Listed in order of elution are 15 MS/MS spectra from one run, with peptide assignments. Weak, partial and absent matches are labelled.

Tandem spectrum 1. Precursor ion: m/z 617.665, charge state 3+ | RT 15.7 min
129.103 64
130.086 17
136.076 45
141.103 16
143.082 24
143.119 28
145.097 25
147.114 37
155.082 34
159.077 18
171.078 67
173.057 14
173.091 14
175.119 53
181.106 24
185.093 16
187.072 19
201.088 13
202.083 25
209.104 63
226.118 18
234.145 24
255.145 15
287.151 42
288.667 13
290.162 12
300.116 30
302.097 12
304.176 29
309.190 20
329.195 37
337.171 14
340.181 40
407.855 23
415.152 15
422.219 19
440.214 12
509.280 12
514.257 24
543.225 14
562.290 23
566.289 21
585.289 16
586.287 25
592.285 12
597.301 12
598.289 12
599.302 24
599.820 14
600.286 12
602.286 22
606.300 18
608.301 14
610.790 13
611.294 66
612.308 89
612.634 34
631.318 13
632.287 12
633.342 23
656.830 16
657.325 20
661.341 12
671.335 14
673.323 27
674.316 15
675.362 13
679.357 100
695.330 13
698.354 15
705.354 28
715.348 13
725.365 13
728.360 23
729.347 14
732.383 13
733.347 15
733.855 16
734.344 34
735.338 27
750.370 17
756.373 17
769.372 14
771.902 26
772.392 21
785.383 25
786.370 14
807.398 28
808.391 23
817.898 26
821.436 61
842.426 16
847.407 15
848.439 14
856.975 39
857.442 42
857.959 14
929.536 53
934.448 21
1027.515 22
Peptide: HAVSEGTK(+57.02)AVTKYTSSK
How sure: very weak, 15%
Competing matches: HAVSE(+57.02)GTKAVTKYTSSK - very weak, 15%; HAVSEGTKAVTK(+57.02)YTSSK - very weak, 10%
The fragments leave the site open.
Assigned peaks, taking the likeliest candidate: y1+ 147.11, y2+ 234.15, y4+ 422.22, y5+ 585.29, y14++ 772.39, y16++ 857.44, b2+ 209.10, y1-H2O+ 129.10, y1-NH3+ 130.09, y16-H2O++ 848.44, b3-H2O+ 290.16, a2+ 181.11, imm Y 136.08

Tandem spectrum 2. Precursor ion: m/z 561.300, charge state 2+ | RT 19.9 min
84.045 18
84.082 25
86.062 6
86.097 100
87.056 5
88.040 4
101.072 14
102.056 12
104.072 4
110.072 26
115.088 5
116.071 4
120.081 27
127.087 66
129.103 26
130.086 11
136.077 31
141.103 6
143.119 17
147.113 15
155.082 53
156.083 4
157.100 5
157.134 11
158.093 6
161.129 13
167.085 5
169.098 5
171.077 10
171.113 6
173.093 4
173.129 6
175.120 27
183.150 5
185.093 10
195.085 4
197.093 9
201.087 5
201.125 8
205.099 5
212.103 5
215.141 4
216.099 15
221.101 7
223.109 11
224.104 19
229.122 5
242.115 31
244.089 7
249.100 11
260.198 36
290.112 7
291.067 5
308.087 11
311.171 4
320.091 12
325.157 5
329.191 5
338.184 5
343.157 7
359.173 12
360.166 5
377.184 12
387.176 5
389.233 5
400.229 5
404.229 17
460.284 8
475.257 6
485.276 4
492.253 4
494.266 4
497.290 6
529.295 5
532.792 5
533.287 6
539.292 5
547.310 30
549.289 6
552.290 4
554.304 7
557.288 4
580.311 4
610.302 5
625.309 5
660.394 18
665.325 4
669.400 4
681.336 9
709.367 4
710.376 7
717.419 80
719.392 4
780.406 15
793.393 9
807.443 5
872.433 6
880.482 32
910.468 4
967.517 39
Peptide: GPSYGLSAEVK(+14.02)
How sure: very weak, 35%
Competing matches: GPSYGLSAE(+14.02)VK - very weak, 30%
The fragments leave the site open.
Assigned peaks, taking the likeliest candidate: y1+ 161.13, y2+ 260.20, y4+ 460.28, y5+ 547.31, y6+ 660.39, y7+ 717.42, y8+ 880.48, y9+ 967.52, y10++ 532.79, b2+ 155.08, b3+ 242.12, y1-H2O+ 143.12, y5-H2O+ 529.30, y9-H2O++ 475.26, b3-H2O+ 224.10, a2+ 127.09, precursor-H2O++ 552.29, int. PS-CO 157.10, int. GL 171.11, int. AE-CO 173.09, int. LS-CO 173.13, int. PS 185.09, int. AE 201.09, int. LS 201.13, int. EV 229.12, imm E-H2O 84.05, imm L/I 86.10, imm E 102.06, imm Y 136.08

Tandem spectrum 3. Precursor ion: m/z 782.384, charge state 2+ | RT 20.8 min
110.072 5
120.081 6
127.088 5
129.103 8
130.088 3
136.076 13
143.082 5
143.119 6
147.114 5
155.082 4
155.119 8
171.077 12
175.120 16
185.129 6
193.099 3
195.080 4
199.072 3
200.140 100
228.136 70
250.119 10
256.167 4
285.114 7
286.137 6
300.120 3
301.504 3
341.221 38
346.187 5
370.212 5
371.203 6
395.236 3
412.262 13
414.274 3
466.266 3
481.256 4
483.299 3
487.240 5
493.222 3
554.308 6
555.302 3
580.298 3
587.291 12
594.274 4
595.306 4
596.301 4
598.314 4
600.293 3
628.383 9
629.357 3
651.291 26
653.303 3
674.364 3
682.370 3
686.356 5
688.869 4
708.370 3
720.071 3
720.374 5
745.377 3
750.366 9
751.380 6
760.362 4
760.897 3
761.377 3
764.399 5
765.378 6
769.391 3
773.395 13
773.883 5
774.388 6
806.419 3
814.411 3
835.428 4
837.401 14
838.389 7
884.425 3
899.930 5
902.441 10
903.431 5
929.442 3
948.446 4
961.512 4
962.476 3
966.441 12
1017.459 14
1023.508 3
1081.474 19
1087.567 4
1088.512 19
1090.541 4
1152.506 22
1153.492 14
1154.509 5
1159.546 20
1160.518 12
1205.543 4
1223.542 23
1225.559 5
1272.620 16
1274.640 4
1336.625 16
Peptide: (+57.02)-GILAADESVGTM(+15.99)GNR
How sure: moderate, 70%
Assigned peaks: y1+ 175.12, y3+ 346.19, y4+ 493.22, y5+ 594.27, y6+ 651.29, y7+ 750.37, y8+ 837.40, y9+ 966.44, y10+ 1081.47, y11+ 1152.51, y12+ 1223.54, y13+ 1336.63, b2+ 228.14, b3+ 341.22, b4+ 412.26, b5+ 483.30, b6+ 598.31, b8+ 814.41, y6-CH4SO+ 587.29, y8-CH4SO+ 773.40, y9-CH4SO+ 902.44, y9-H2O+ 948.45, y11-CH4SO+ 1088.51, y12-CH4SO+ 1159.55, y12-H2O+ 1205.54, a2+ 200.14, precursor-NH3++ 773.88, int. AA 143.08, int. LA 185.13, int. LAA 256.17, precursor-NH3++ isotope 774.39

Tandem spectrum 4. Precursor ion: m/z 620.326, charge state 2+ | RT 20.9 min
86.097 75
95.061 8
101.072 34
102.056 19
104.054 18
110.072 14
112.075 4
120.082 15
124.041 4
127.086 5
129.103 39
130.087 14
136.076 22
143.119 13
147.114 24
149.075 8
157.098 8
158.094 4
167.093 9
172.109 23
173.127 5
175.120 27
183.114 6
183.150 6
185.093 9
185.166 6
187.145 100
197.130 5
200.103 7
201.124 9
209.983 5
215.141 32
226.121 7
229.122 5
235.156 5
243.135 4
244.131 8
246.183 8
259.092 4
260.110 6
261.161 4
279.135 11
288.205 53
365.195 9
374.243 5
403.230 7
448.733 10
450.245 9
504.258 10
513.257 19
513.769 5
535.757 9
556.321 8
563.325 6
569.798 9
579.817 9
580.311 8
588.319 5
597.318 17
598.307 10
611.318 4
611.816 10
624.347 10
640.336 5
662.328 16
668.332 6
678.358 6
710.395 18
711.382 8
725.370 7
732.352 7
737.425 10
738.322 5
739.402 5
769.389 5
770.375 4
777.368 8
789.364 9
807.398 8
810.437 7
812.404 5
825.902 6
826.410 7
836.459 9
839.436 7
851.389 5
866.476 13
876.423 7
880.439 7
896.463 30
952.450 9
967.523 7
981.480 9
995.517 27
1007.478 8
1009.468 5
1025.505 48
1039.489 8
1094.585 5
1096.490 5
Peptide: TLEGELH(+57.02)DLR
How sure: moderate, 75%
Assigned peaks: y1+ 175.12, y2+ 288.21, y3+ 403.23, y4+ 597.32, y5+ 710.40, y6+ 839.44, y7+ 896.46, y7++ 448.73, y8+ 1025.51, y8++ 513.26, y9++ 569.80, b2+ 215.14, b8+ 952.45, y1-NH3+ 158.09, y8-H2O+ 1007.48, y8-H2O++ 504.26, b2-H2O+ 197.13, a2+ 187.15, precursor-H2O++ 611.32, precursor-NH3++ 611.82, int. LE 243.14, imm L/I 86.10, imm E 102.06, imm H 110.07

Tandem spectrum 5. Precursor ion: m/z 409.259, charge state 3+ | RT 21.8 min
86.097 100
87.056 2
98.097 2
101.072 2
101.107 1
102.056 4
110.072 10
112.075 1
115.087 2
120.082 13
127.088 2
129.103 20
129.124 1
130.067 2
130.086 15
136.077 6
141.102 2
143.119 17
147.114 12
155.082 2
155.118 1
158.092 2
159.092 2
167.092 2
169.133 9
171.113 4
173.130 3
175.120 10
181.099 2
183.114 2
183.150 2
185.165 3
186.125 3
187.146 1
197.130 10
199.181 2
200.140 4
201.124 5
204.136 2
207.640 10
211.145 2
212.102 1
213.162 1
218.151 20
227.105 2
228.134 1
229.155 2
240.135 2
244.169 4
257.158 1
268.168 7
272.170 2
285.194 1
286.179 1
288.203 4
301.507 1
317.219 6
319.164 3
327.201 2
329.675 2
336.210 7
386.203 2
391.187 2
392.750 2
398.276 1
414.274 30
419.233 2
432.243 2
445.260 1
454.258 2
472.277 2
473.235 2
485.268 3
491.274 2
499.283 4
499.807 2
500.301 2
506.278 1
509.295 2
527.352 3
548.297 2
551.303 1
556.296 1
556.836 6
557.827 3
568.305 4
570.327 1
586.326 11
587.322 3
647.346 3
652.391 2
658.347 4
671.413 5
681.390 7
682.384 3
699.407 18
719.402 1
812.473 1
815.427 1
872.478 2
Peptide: INK(+14.02)ESLLPVAK
How sure: moderate, 65%
Competing matches: INKE(+14.02)SLLPVAK - very weak, 20%
The fragments leave the site open.
Assigned peaks, taking the likeliest candidate: y1+ 147.11, y2+ 218.15, y3+ 317.22, y4+ 414.27, y4++ 207.64, y5+ 527.35, y8+++ 286.18, y9++ 499.81, y10++ 556.84, b2+ 228.13, b4+ 499.28, b5+ 586.33, b6+ 699.41, b7+ 812.47, y1-H2O+ 129.10, y1-NH3+ 130.09, y2-NH3+ 201.12, b5-H2O+ 568.31, b6-H2O+ 681.39, b6-NH3+ 682.38, a2+ 200.14, a6+ 671.41, int. VA-CO 143.12, int. PV-CO 169.13, int. VA 171.11, int. LP-CO 183.15, int. PV 197.13, int. LP 211.15, int. PVA 268.17, int. NK(+14.02)E 386.20, int. K(+14.02)ESL 472.28, int. NK(+14.02)ES 473.24, imm L/I 86.10, imm N 87.06, imm K 101.11, imm E 102.06

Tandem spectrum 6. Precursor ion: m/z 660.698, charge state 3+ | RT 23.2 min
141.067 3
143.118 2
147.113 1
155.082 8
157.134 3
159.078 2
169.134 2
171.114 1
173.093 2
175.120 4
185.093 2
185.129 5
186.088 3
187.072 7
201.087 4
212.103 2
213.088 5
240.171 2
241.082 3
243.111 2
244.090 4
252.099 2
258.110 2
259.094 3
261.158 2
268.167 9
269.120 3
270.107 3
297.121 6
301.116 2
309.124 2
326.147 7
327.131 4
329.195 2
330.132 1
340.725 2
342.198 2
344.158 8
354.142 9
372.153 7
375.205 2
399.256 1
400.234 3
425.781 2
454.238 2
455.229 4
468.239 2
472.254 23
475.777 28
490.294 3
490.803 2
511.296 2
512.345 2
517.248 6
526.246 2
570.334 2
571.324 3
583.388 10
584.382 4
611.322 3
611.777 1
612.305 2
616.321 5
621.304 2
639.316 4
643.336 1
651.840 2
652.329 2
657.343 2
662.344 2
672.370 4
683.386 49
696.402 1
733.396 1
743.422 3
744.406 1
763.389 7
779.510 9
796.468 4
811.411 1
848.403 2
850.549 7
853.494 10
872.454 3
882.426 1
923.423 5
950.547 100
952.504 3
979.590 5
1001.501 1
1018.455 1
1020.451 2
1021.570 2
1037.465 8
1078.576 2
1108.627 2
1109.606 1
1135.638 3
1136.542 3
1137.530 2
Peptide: E(+14.02)K(+14.02)LIAPVAEEEATVPNNK
How sure: strong, 90%
Assigned peaks: y1+ 147.11, y2+ 261.16, y3+ 375.21, y4+ 472.25, y5+ 571.32, y6+ 672.37, y7+ 743.42, y8+ 872.45, y9+ 1001.50, b3+ 399.26, b4+ 512.35, b5+ 583.39, b6++ 340.73, b7+ 779.51, b8+ 850.55, b8++ 425.78, b9+ 979.59, b9++ 490.29, b10+ 1108.63, y4-NH3+ 455.23, b2-H2O+ 268.17

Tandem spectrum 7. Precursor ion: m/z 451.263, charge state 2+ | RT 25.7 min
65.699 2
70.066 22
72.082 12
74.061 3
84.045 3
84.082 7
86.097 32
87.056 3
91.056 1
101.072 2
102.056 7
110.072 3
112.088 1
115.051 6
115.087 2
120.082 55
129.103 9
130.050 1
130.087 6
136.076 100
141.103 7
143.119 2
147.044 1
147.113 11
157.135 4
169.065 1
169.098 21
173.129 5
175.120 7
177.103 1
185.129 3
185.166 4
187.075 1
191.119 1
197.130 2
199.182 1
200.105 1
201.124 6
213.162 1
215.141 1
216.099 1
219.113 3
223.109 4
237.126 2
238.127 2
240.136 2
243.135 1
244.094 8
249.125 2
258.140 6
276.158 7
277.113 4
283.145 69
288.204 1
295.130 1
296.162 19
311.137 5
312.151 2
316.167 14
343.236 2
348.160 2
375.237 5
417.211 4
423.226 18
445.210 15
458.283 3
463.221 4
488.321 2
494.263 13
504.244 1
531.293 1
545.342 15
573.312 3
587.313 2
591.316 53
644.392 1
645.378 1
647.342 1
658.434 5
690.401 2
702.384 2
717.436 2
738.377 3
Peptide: GGELGISLR
How sure: strong, 90%
Assigned peaks: y1+ 175.12, y2+ 288.20, y3+ 375.24, y4+ 488.32, y5+ 545.34, y6+ 658.43, b2+ 115.05, b3+ 244.09, a2+ 87.06, a3+ 216.10, imm E-H2O 84.05, imm L/I 86.10, imm E 102.06, imm R-NH3 112.09

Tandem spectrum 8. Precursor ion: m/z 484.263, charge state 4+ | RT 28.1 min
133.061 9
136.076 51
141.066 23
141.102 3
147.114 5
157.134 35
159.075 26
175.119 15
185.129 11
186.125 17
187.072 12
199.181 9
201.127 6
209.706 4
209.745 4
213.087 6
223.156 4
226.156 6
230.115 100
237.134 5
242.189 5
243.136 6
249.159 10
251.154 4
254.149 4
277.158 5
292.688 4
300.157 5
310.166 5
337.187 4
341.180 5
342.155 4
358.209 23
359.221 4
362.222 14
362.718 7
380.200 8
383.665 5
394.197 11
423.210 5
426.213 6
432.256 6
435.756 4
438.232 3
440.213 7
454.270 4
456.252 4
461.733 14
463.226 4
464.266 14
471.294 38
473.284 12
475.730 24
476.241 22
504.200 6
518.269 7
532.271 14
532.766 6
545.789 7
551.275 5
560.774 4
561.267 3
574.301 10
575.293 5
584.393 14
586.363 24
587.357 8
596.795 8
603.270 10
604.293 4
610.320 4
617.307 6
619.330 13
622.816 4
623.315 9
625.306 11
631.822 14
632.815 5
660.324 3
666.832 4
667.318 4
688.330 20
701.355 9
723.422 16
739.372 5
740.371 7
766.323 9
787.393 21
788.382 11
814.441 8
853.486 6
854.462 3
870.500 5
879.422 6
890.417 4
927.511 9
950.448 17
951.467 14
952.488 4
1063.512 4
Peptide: ALNDHHVYLEGTLLKPN
How sure: very strong, 99%
Assigned peaks: y1+ 133.06, y2+ 230.12, y3+ 358.21, y4+ 471.29, y15++++ 438.23, b2+ 185.13, b7+ 787.39, b7++ 394.20, b8+ 950.45, b8++ 475.73, b9++ 532.27, b10++ 596.80, b11++ 625.31, y2-NH3+ 213.09, y3-NH3+ 341.18, y4-NH3+ 454.27, y7-H2O++ 362.72, y8-H2O+ 853.49, y8-NH3+ 854.46, b12-NH3++ 667.32, a2+ 157.13, int. GT-H2O 141.07, int. GT 159.08, int. EG 187.07, int. KP 226.16, int. HV 237.13, int. LK 242.19, int. LE 243.14, int. YL-CO 249.16, int. YL 277.16, int. LEG 300.16, int. NDHH 504.20, imm Y 136.08

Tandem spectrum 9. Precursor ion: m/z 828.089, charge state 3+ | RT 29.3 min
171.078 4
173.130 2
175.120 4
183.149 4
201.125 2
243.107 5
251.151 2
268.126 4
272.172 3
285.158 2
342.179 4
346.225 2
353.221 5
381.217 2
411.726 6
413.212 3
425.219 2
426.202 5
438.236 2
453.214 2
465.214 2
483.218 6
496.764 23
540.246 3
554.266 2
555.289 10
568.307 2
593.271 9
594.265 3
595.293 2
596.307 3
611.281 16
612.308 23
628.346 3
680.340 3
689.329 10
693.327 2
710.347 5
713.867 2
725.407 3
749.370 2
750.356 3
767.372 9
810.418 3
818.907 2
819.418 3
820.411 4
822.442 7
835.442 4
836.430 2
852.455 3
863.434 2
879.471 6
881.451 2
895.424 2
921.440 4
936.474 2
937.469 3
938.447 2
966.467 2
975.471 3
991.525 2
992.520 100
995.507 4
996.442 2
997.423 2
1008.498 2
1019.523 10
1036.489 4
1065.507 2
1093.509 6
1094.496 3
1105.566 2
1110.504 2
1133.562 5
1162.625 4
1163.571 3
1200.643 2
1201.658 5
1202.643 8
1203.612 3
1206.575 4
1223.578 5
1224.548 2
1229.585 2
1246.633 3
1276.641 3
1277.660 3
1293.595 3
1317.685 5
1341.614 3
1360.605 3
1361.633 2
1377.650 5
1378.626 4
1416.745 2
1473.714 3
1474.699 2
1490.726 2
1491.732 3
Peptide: GP(+15.99)P(+15.99)GPVGPSGKDGANGIP(+15.99)GPIGP(+15.99)P(+15.99)GPR
How sure: very weak, 35%
Competing matches: GPP(+15.99)GP(+15.99)VGPSGKDGANGIP(+15.99)GPIGP(+15.99)P(+15.99)GPR - very weak, 10%; GPP(+15.99)GPVGP(+15.99)SGKDGANGIP(+15.99)GPIGP(+15.99)P(+15.99)GPR - very weak, 10%
The fragments leave the site open.
Assigned peaks, taking the likeliest candidate: y1+ 175.12, y2+ 272.17, y5+ 555.29, y6+ 612.31, y7+ 725.41, y8+ 822.44, y8++ 411.73, y9+ 879.47, y10+ 992.52, y10++ 496.76, y12+ 1162.63, y13+ 1276.64, b2+ 171.08, b14+ 1206.58, b16+ 1377.65, b16++ 689.33, b17+ 1490.73, y4-NH3+ 425.22, y6-NH3+ 595.29, y10-NH3+ 975.47, y20-NH3++ 936.47, b16-NH3+ 1360.61, b17-NH3+ 1473.71, int. GAN 243.11, int. NGI 285.16, int. IP(+15.99)GP 381.22, int. PVGPS 438.24, b17+ isotope 1491.73

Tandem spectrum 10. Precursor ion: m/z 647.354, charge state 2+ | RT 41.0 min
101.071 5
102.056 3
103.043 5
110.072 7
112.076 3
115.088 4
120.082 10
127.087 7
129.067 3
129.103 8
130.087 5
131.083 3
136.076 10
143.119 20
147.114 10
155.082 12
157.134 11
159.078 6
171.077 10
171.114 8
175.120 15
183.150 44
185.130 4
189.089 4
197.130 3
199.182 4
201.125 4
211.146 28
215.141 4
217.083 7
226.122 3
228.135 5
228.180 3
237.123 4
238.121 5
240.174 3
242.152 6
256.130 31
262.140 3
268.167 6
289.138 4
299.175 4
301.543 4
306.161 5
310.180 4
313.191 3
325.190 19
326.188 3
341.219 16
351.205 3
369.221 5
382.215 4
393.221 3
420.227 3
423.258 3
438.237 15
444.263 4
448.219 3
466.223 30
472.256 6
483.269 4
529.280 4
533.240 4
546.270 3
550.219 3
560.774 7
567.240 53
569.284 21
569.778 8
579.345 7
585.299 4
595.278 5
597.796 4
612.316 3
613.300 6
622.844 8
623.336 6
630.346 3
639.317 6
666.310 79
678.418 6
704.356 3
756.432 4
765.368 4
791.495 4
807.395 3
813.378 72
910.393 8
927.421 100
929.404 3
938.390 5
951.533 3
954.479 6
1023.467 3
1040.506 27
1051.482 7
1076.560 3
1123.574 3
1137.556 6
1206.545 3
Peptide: GLGDC(+57.02)LVK(+27.99)IYK
How sure: weak, 40%
Assigned peaks: y1+ 147.11, y2+ 310.18, y3+ 423.26, y4+ 579.35, y5+ 678.42, y6+ 791.50, y7+ 951.53, y9+ 1123.57, b2+ 171.11, b3+ 228.14, y1-H2O+ 129.10, y1-NH3+ 130.09, a2+ 143.12, imm Y 136.08

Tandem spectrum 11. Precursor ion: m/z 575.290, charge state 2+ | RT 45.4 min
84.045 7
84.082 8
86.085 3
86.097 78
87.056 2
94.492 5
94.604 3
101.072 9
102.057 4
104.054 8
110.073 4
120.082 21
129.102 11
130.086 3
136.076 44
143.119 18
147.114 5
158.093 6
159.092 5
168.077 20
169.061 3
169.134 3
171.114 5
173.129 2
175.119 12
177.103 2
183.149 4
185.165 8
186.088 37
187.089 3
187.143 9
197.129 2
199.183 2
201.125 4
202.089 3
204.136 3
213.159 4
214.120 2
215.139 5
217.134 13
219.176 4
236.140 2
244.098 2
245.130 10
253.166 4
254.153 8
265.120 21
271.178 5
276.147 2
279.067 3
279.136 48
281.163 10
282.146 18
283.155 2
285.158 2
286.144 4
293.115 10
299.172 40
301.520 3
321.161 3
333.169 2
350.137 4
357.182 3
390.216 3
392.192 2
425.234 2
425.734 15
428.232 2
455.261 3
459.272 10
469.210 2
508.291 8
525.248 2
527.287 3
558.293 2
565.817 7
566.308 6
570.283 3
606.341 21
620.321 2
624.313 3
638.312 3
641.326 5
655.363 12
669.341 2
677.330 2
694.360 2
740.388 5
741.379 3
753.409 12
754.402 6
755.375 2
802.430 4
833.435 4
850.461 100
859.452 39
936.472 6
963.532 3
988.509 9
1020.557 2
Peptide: AVDAGLNVMPY
How sure: weak, 60%
Assigned peaks: y2+ 279.14, b2+ 171.11, b3+ 286.14, b4+ 357.18, b6+ 527.29, b7+ 641.33, b8+ 740.39, b7-NH3+ 624.31, a2+ 143.12, int. GLN 285.16, imm L/I 86.10, imm N 87.06, imm M 104.05, imm Y 136.08

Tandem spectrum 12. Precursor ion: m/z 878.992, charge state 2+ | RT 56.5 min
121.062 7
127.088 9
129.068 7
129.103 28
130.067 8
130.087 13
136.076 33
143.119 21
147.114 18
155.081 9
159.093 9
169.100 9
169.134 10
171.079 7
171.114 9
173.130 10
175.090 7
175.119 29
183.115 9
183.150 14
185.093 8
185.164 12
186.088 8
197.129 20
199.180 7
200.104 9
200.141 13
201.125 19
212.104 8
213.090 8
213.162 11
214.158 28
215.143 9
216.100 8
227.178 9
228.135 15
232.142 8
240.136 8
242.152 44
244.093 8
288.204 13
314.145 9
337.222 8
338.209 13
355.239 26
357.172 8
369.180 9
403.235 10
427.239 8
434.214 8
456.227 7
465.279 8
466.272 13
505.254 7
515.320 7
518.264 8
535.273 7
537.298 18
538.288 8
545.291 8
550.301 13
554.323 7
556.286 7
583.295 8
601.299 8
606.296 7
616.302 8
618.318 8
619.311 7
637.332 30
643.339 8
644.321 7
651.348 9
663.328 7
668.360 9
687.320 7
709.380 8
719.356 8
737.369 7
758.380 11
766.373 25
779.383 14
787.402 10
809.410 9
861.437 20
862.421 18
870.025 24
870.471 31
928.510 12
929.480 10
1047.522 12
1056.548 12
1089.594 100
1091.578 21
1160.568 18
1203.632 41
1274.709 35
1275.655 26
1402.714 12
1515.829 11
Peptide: unidentified

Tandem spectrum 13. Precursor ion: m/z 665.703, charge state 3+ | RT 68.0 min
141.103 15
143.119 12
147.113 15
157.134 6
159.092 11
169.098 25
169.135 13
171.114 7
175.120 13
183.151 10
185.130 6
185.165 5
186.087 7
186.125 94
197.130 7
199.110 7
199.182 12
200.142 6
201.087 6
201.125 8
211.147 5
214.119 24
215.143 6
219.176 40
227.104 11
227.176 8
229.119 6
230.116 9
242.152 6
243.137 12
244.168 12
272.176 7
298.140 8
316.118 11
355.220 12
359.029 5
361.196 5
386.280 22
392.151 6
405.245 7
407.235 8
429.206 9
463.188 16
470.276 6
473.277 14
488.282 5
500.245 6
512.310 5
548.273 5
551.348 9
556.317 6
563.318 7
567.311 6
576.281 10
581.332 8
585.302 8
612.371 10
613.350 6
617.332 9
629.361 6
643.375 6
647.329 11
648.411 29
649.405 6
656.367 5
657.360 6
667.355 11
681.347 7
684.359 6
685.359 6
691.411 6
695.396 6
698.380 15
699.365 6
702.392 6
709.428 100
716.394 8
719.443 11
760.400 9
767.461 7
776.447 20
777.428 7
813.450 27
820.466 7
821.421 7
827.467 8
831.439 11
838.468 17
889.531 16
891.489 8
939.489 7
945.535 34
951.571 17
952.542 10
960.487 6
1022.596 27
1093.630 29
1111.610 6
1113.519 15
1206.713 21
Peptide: NVFDEAILAALEPPEPK(+14.02)K
How sure: strong, 85%
Assigned peaks: y1+ 147.11, y3+ 386.28, y5+ 612.37, y6+ 709.43, y6++ 355.22, y7+ 838.47, y9+ 1022.60, y10+ 1093.63, y11+ 1206.71, y16++ 891.49, b2+ 214.12, y3-NH3++ 185.13, y6-H2O+ 691.41, y7-H2O+ 820.47, a2+ 186.13, int. PPEPK(+14.02) 563.32

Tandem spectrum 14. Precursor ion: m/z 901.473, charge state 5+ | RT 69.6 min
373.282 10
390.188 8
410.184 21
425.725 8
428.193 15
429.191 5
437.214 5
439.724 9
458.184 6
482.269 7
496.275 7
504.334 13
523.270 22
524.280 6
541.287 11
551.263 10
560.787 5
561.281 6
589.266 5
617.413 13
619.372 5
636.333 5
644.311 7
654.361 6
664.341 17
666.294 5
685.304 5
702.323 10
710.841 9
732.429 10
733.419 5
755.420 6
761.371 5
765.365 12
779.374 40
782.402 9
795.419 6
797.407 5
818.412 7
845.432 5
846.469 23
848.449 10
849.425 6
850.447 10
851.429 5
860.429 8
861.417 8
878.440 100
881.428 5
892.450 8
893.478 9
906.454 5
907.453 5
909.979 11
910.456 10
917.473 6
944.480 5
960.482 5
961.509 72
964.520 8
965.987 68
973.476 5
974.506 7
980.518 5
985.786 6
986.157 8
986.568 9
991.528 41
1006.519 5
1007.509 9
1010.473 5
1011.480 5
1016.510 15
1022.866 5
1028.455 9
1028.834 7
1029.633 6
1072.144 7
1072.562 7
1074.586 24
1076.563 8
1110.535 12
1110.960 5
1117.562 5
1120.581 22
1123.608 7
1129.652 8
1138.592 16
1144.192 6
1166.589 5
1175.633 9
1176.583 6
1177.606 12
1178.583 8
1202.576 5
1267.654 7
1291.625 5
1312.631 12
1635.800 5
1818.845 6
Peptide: not identified

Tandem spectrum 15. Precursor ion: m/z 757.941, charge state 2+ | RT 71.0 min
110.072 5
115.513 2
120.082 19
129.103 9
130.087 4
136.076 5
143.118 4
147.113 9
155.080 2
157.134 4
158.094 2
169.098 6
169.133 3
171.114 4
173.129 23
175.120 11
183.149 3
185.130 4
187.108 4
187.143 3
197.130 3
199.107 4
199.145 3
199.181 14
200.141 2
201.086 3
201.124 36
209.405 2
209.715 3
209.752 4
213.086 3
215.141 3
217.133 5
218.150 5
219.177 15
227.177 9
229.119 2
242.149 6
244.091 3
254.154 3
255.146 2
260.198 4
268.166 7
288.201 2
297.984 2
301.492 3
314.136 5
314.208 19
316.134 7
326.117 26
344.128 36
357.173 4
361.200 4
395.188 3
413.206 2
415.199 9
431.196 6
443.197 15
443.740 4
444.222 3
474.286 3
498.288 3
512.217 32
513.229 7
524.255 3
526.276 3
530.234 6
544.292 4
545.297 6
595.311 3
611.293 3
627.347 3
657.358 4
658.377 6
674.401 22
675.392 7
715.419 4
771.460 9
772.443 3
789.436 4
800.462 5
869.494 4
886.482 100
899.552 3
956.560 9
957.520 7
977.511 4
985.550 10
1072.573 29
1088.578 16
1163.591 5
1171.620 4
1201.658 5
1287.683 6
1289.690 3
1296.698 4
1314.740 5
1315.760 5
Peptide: TVLIME(+57.02)LINNVAK
How sure: weak, 55%
Competing matches: TVLIM(+57.02)ELINNVAK - very weak, 20%
The fragments leave the site open.
Assigned peaks, taking the likeliest candidate: y1+ 147.11, y2+ 218.15, y5+ 545.30, y6+ 658.38, y7+ 771.46, y8+ 957.52, y9+ 1088.58, y10+ 1201.66, y11+ 1314.74, b2+ 201.12, b3+ 314.21, y1-H2O+ 129.10, y1-NH3+ 130.09, y2-H2O+ 200.14, a2+ 173.13

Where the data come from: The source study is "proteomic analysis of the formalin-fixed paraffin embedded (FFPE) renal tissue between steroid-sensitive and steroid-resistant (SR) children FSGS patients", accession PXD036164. Organism: Homo sapiens. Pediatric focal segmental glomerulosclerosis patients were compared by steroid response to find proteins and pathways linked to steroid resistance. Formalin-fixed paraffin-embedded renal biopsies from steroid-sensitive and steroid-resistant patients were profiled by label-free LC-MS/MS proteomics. FFPE sections deparaffinized (xylene, ethanol series), lysed/reduced/alkylated at 99°C, trypsin digested, C18 desalted; EASY-nLC 1200 C18 75 min gradient on Q Exactive HF-X, DDA, HCD. The enzyme used for digestion was trypsin. Fragmentation was carried out by HCD.